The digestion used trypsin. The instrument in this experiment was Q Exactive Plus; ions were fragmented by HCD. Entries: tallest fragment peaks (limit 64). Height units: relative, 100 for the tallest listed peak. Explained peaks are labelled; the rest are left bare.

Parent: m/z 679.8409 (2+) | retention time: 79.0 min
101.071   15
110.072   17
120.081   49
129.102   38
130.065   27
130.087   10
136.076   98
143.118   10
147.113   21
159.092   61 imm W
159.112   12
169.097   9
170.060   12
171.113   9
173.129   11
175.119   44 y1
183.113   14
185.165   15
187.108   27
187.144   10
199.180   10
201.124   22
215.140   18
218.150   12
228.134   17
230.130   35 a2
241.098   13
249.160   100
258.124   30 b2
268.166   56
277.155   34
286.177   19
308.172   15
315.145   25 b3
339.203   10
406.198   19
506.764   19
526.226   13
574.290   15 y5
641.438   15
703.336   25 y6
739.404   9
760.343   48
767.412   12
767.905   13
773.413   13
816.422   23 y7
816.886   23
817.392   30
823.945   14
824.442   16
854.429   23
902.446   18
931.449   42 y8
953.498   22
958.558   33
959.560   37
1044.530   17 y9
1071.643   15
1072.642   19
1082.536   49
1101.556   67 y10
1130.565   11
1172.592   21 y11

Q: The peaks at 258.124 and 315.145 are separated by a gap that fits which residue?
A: The gap equals 57.021 and corresponds to glycine (G), which has a residue mass of 57.021.

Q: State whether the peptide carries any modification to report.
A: Modifications to report: none.

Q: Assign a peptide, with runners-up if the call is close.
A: WAGLDLENGEVR (near certain, 99%)